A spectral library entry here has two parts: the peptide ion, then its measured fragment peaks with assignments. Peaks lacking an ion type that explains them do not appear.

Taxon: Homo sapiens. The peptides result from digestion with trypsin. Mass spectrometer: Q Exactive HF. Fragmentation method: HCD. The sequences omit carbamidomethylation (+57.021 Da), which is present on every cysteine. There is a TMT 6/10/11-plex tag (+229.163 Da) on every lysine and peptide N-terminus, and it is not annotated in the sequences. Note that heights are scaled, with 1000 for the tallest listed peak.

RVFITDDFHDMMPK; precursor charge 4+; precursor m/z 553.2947
(110.072 776) [H immonium]
(120.081 243) [F immonium]
(230.170 173) [tag ion]
(237.168 45) [y2(2+)]
(253.093 90) [internal HD]
(285.134 56) [internal FH]
(332.108 23) [internal TDD]
(359.252 47) [y1-NH3]
(376.276 207) [y1]
(400.162 46) [internal DFH]
(423.773 22) [b5(2+)]
(454.245 22) [b9(3+)]
(468.313 52) [b2-NH3]
(473.328 561) [y2]
(481.287 173) [b6(2+)]
(492.587 147) [b10(3+)]
(529.795 30) [b7-H2O(2+)]
(538.801 1000) [b7(2+)]
(604.369 41) [y3]
(612.335 224) [b8(2+)]
(615.381 87) [b3-NH3]
(728.465 34) [b4-NH3]
(735.409 29) [y4]
(738.378 30) [b10(2+)]
(850.436 32) [y5]
(961.567 27) [b6]
(1076.594 138) [b7]
Match confidence: very high, 99%

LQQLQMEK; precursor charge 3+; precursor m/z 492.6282
(230.170 1000) [tag ion]
(315.259 122) [a1]
(343.254 479) [b1]
(376.276 767) [y1]
(443.318 79) [a2]
(471.313 717) [b2]
(487.308 116) [y2-H2O]
(505.318 459) [y2]
(571.377 192) [a3]
(599.372 655) [b3]
(636.359 336) [y3]
(712.455 89) [b4]
(747.390 95) [y4-NH3]
Match confidence: very high, 99%